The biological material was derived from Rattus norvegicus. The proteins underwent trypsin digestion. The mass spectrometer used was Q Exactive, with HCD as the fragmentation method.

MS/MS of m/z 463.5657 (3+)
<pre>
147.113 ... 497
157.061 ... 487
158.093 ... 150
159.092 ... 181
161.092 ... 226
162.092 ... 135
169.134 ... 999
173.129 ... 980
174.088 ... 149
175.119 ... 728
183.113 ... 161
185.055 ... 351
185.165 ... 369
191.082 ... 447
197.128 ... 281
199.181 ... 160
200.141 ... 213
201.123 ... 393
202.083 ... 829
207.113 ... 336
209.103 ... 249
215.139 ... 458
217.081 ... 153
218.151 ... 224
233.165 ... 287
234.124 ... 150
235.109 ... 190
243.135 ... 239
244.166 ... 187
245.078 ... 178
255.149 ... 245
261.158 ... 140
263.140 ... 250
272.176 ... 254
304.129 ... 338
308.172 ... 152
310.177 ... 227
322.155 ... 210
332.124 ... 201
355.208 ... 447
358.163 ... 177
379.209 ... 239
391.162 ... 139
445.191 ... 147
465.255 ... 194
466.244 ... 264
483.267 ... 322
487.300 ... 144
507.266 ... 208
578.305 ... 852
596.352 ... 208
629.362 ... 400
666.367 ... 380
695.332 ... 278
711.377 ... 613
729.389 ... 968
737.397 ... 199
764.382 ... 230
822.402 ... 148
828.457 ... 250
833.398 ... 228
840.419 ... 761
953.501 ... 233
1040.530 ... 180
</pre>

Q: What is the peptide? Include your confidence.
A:
1) SNFSLEDIQHAK | very high

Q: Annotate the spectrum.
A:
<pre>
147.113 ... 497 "y1"
157.061 ... 487 "unknown"
158.093 ... 150 "unknown"
159.092 ... 181 "unknown"
161.092 ... 226 "unknown"
162.092 ... 135 "unknown"
169.134 ... 999 "unknown"
173.129 ... 980 "unknown"
174.088 ... 149 "a2"
175.119 ... 728 "unknown"
183.113 ... 161 "unknown"
185.055 ... 351 "b2-NH3"
185.165 ... 369 "unknown"
191.082 ... 447 "unknown"
197.128 ... 281 "unknown"
199.181 ... 160 "unknown"
200.141 ... 213 "y2-H2O"
201.123 ... 393 "y2-NH3"
202.083 ... 829 "b2"
207.113 ... 336 "unknown"
209.103 ... 249 "unknown"
215.139 ... 458 "unknown"
217.081 ... 153 "unknown"
218.151 ... 224 "y2"
233.165 ... 287 "unknown"
234.124 ... 150 "unknown"
235.109 ... 190 "unknown"
243.135 ... 239 "unknown"
244.166 ... 187 "unknown"
245.078 ... 178 "unknown"
255.149 ... 245 "unknown"
261.158 ... 140 "unknown"
263.140 ... 250 "unknown"
272.176 ... 254 "unknown"
304.129 ... 338 "unknown"
308.172 ... 152 "unknown"
310.177 ... 227 "unknown"
322.155 ... 210 "unknown"
332.124 ... 201 "b3-NH3"
355.208 ... 447 "y3"
358.163 ... 177 "internal LED"
379.209 ... 239 "internal IQH"
391.162 ... 139 "unknown"
445.191 ... 147 "internal SLED"
465.255 ... 194 "y4-H2O"
466.244 ... 264 "y4-NH3"
483.267 ... 322 "y4"
487.300 ... 144 "unknown"
507.266 ... 208 "unknown"
578.305 ... 852 "unknown"
596.352 ... 208 "y5"
629.362 ... 400 "unknown"
666.367 ... 380 "unknown"
695.332 ... 278 "unknown"
711.377 ... 613 "y6"
729.389 ... 968 "unknown"
737.397 ... 199 "unknown"
764.382 ... 230 "unknown"
822.402 ... 148 "y7-H2O"
828.457 ... 250 "unknown"
833.398 ... 228 "unknown"
840.419 ... 761 "y7"
953.501 ... 233 "y8"
1040.530 ... 180 "y9"
</pre>

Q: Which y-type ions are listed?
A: y1, y2, y3, y4, y5, y6, y7, y8 and y9.

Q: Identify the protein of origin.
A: 3-keto-steroid reductase/17-beta-hydroxysteroid dehydrogenase 7 (Hsd17b7, Q62904), residues 177 to 188.